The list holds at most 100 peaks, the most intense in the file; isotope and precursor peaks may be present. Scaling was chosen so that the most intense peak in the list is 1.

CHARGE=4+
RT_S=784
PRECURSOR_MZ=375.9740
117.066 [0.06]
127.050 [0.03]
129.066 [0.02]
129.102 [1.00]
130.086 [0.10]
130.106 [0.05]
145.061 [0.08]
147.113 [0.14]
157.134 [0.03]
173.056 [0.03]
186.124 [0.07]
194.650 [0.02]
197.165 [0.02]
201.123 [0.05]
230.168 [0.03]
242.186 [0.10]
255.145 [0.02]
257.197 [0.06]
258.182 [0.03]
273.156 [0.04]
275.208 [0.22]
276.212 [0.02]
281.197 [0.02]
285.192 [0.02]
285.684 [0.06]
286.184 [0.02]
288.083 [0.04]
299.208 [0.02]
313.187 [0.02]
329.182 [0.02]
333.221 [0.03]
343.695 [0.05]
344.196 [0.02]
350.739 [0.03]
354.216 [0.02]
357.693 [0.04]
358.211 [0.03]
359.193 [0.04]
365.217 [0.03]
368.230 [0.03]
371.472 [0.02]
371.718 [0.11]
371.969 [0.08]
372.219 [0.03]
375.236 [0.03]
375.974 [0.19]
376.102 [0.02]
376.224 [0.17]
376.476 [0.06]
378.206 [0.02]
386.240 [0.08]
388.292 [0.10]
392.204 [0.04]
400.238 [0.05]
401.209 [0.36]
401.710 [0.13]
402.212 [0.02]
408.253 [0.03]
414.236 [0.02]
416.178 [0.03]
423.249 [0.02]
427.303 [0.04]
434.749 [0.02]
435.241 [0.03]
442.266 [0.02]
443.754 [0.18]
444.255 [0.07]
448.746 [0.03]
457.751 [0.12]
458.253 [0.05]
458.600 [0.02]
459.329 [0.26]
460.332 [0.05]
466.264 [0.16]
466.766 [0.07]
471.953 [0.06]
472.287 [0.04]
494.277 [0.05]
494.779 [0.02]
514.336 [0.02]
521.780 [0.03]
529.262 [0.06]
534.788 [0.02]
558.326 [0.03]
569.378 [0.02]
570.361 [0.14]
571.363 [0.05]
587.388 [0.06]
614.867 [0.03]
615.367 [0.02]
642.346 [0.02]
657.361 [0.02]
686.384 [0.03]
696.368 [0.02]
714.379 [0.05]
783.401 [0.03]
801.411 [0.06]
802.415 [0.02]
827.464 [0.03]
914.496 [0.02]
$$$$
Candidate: SGKLKGDDLQAIKK
Probability correct: 0.99
Mods: none; Calculated mass: 1499.8671 Da; Precursor mass error: -0.2 ppm; Share of listed intensity explained: 80%; Bond coverage: 12 of 13; Protein match: Heterogeneous nuclear ribonucleoproteins C1/C2 (HNRNPC, P07910); Position in protein: 185-198; Taxon: Homo sapiens; Observed mass: 1499.867 Da; Residues whose order the peaks leave open: G6-D7
Fragment annotation: y1-H2O (129.102) | b8^2+ (401.209) | y4 (459.329) | y2 (275.208) | p^4+ (375.974) | p^4+ M+1 (376.224) | y5-NH3 (570.361) | y1 (147.113) | b8^2+ M+1 (401.710) | b9^2+ (457.751) | p-NH3^4+ (371.718) | y3 (388.292) | internal KL (242.186) | y1-NH3 (130.086) | p-NH3^4+ M+1 (371.969) | b4 (386.240) | b2 (145.061) | internal GK (186.124) | y2-H2O (257.197) | y5 (587.388) | a2 (117.066) | y13^3+ (471.953) | y5-NH3^2+ (285.684) | b8 (801.411) | p^4+ M+2 (376.476) | y9^2+ (494.277) | y4 M+1 (460.332) | y1-H2O M+1 (130.106) | y5-NH3 M+1 (571.363) | b7^2+ (343.695) | b9^2+ M+1 (458.253) | b8-H2O^2+ (392.204) | internal GDD (288.083) | b3 (273.156) | y13^3+ M+1 (472.287) | internal GKLK (427.303) | y2-NH3 (258.182) | b4-H2O (368.230) | y6^2+ (350.739) | b8-H2O (783.401) | internal GD (173.056) | b2-H2O (127.050) | b10^2+ (521.780) | b7 (686.384) | y7^2+ (408.253) | p-NH3^4+ M+2 (372.219) | y4^2+ (230.168) | y10^2+ (558.326) | b9-H2O^2+ (448.746) | y11^2+ (614.867) | internal KGDD (416.178) | y2 M+1 (276.212) | internal GKL (299.208) | b8^2+ M+2 (402.212) | internal LQA (313.187) | y13^4+ (354.216) | internal LKGD (414.236) | b5 (514.336) | y5-NH3^2+ M+1 (286.184) | b8 M+1 (802.415) | y9^2+ M+1 (494.779) | b9 (914.496) | p-H2O^4+ (371.472) | y3^2+ (194.650) | y11^2+ M+1 (615.367) | b7^2+ M+1 (344.196) | b3-H2O (255.145)

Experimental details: Species: Homo sapiens. Experimental condition: strain: HEK293T; material: cells; treatment: MAGED2 wild type bait; genotype: MAGED2 wild type. Digestion of the proteins employed trypsin. The fragmentation method was HCD.